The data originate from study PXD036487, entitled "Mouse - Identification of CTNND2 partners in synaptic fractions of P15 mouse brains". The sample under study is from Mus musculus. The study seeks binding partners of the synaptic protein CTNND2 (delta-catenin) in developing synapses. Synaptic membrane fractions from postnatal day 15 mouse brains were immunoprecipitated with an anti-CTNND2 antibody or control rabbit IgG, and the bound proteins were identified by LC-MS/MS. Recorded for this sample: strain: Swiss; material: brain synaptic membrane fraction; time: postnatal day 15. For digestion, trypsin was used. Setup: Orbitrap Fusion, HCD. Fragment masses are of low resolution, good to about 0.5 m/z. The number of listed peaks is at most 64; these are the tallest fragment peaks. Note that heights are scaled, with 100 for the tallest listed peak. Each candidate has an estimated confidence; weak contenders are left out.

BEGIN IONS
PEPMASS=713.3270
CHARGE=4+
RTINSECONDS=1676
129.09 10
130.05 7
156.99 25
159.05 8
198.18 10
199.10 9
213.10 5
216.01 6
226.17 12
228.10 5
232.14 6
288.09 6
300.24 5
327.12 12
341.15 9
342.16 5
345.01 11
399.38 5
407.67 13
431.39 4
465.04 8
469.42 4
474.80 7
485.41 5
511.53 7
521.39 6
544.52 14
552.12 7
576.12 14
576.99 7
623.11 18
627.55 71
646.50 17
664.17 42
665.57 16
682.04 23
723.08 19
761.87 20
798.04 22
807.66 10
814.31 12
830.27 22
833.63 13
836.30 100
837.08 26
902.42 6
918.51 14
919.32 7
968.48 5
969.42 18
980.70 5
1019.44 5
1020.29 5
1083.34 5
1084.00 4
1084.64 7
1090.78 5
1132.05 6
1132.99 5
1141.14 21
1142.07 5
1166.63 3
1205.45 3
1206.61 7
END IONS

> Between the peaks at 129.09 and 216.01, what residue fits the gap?
The gap amounts to 86.92; the matching residue is serine (S) at residue mass 87.03.

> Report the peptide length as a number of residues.
Residue count: 28.

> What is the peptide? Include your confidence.
AGSEPQDGATTPRPAQDELDTHTGGEGR (confidence 99%)

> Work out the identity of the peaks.
* 836.30 = y24 3+
* 156.99 = y1-H2O
* 1141.14 = y22 2+
* 969.42 = y18 2+
* 646.50 = y18 3+
* 576.12 = y6
* 918.51 = y17 2+
* 407.67 = y8 2+
* 327.12 = b4-H2O
* 814.31 = y8
* 345.01 = b4
* 129.09 = b2
* 465.04 = y9 2+
* 576.99 = y6 isotope
* 552.12 = b6-H2O
* 216.01 = b3
* 232.14 = y2
* 1132.05 = y22-H2O 2+
* 1083.34 = y21 2+

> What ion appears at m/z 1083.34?
Ion y21 2+ is the peak at m/z 1083.34: the last 21 residues (GATTPRPAQDELDTHTGGEGR), charge 2+.

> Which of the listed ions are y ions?
y2, y6, y8, y9, y17, y18, y21, y22 and y24.

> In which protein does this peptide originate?
RNA binding protein fox-1 homolog 1 (Rbfox1, A0AAQ4VMW2), residues 40 to 67.

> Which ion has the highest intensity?
You are looking at y24 3+ at m/z 836.30, which corresponds to the last 24 residues (PQDGATTPRPAQDELDTHTGGEGR), charge 3+.